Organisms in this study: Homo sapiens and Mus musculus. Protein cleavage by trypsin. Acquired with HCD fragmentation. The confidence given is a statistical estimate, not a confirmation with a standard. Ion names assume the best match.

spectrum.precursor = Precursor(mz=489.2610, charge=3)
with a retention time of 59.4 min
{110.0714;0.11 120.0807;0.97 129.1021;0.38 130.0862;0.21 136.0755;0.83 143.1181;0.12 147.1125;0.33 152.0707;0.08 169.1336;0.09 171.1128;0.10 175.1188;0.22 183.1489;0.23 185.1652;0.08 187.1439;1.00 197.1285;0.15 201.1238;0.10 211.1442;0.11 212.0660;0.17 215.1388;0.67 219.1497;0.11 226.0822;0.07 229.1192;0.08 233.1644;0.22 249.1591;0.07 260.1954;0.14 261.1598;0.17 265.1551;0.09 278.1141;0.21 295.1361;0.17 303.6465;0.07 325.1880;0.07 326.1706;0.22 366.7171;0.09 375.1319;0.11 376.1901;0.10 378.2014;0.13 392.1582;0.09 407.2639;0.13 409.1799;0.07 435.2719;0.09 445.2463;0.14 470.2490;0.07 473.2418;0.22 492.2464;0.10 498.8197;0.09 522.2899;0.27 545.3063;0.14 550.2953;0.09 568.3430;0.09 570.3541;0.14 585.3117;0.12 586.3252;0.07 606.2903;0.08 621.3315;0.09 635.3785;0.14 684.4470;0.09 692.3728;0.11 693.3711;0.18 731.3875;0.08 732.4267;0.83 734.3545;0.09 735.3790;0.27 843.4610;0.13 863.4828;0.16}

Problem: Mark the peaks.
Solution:
147.1125: y1
260.1954: y2
407.2639: y3
522.2899: y4
635.3785: y5
732.4267: y6
366.7171: y6^2
215.1388: b2
378.2014: b3
492.2464: b4
606.2903: b5
129.1021: y1-18
130.0862: y1-17
843.4610: y7-17
197.1285: b2-18
187.1439: a2
183.1489: PI-28 internal
201.1238: ID-28 internal
211.1442: PI internal
229.1192: ID internal
233.1644: FL-28 internal
261.1598: FL internal
278.1141: YN internal
326.1706: PID internal
392.1582: YNN internal
473.2418: PIDF internal
586.3252: PIDFL internal
120.0807: immonium F
136.0755: immonium Y

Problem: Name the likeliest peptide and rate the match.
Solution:
1. TLYNNQPIDFLK (very high, 99%)

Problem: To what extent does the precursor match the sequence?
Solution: The calculated m/z equals 489.2610; accordingly, the error equals -0.1 ppm.

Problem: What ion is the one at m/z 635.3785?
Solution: That peak, m/z 635.3785, is y5: the last 5 residues (IDFLK), charge 1+.